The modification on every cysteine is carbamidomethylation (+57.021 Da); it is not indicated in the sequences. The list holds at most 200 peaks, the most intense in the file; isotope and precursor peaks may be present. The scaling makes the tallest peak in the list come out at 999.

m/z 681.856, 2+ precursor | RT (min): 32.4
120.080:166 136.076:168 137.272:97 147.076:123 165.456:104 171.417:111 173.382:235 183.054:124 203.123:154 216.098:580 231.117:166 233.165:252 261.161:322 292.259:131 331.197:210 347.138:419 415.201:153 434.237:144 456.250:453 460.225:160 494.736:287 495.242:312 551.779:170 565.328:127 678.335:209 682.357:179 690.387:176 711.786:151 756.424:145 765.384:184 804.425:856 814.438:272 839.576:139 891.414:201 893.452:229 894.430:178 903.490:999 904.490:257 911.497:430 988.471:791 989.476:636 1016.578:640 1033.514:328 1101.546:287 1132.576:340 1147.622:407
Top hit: TNMLVNTLEATR [strong, 90%]
Modified residues: none | Chemical formula: C56H99N17O20S | Theoretical neutral mass: 1361.6973 Da | Intensity explained: 34% | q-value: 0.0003 | Protein's organism: Ferrimicrobium acidiphilum | Precursor neutral mass: 1361.697 Da
Identified fragments:
690.387 → y6
804.425 → y7
903.490 → y8
1016.578 → y9
1147.622 → y10
216.098 → b2
347.138 → b3
460.225 → b4
904.490 → y8 13C

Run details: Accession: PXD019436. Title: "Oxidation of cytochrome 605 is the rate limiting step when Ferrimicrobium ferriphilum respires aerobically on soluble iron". Derived from Ferrimicrobium acidiphilum DSM 19497. The sample: strain: DSM 19497; material: cells. The proteins were cleaved with trypsin. Fragment spectra were generated by HCD and measured on Orbitrap Fusion.